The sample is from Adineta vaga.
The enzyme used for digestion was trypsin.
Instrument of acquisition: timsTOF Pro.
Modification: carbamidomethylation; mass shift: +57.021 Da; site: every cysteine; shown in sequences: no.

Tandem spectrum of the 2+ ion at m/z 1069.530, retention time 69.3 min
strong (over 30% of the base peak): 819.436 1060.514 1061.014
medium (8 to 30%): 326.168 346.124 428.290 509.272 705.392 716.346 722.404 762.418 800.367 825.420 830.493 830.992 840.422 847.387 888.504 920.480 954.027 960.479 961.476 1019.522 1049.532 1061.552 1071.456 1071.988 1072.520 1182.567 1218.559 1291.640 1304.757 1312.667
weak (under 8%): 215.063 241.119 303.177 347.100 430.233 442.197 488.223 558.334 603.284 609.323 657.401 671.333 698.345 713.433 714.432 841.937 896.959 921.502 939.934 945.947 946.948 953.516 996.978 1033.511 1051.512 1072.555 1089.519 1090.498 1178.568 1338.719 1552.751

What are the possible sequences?
ESELKEMLEETGGPVNFTK - very high, 99%

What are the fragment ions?
509.27 y4, 705.39 y6, 762.42 y7, 819.44 y8, 920.48 y9, 1049.53 y10, 1178.57 y11, 1291.64 y12, 840.42 y15²⁺, 896.96 y16²⁺, 961.48 y17²⁺, 346.12 b3, 716.35 b6, 847.39 b7, 960.48 b8, 1089.52 b9, 1218.56 b10, 945.95 b17²⁺, 698.35 b6-H2O, 1060.51 parent-H2O²⁺, 1061.01 parent-NH3²⁺